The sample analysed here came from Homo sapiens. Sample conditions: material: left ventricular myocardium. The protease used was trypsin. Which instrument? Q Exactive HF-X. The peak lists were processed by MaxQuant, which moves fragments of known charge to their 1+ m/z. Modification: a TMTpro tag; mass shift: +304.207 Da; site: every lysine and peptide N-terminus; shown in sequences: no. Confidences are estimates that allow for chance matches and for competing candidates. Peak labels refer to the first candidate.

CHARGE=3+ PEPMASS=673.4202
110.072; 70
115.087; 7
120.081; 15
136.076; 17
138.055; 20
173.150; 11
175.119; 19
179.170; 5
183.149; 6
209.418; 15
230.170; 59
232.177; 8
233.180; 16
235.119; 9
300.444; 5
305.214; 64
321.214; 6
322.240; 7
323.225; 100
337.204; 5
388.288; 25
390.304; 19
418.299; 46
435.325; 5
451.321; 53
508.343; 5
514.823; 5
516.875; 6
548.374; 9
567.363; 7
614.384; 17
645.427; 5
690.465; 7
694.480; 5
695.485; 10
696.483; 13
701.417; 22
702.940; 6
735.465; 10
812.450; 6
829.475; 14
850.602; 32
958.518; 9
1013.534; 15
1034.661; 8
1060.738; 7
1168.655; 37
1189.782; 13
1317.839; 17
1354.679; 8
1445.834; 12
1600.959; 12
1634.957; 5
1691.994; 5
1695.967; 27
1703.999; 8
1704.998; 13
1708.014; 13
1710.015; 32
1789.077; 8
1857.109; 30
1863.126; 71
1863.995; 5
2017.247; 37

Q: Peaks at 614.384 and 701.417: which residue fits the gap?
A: Difference 87.033, in line with serine (S) (residue mass 87.032).

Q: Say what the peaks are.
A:
y1+: 451.321
y2+: 614.384
y3+: 701.417
y4+: 829.475
y5+: 958.518
y7+: 1168.655
y8+: 1600.959
b1+: 418.299
b2+: 850.602
b4+: 1060.738
b5+: 1189.782
b6+: 1317.839
b7++: 702.940
y4-NH3+: 812.450
a1+: 390.304
Y immonium: 136.076
cleaved tag: 305.214

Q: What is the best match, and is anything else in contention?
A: IKPLEQSYK - 0.99

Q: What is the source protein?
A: Sarcalumenin (SRL, Q86TD4), residues 68 to 76.

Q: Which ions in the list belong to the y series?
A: y1, y2, y3, y4, y5, y7 and y8.

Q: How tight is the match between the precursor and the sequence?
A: We calculate m/z 673.4204, so the error is -0.3 ppm.